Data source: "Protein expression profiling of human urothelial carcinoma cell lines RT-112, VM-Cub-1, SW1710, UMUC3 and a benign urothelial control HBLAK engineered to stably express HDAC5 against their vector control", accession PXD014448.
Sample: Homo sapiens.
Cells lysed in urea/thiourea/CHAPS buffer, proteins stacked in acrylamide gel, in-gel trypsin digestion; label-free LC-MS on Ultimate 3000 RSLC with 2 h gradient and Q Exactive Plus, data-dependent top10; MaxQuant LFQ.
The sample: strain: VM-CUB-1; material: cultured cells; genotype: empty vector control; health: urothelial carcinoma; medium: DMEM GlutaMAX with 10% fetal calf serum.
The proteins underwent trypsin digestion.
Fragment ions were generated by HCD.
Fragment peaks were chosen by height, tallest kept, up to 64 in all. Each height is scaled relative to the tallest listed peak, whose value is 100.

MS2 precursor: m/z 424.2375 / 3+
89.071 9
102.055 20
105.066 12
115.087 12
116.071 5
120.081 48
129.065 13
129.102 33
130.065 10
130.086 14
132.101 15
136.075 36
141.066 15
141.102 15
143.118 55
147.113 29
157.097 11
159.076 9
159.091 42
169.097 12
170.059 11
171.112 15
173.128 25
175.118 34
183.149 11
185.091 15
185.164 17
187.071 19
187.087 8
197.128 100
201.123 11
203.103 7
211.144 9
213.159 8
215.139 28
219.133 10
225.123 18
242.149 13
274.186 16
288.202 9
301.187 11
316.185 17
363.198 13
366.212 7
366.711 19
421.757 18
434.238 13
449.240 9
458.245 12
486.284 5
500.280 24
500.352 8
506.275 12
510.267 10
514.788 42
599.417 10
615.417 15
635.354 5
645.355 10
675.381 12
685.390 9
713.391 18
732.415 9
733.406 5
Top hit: ELGELRKEPSL
Estimated probability: 0.99
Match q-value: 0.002; Organism: Homo sapiens; Neutral mass: 1269.691 Da; Order not shown by the fragments: E1-L2, L5-E8
Ion assignments: y9^2 (514.79), a2 (215.14), a1 (102.06), y7^2 (421.76), b2-18 (225.12), y3 (316.19), y1 (132.10), y9-17^2 (506.28), y2-18 (201.12), y2 (219.13), y8^2 (486.28)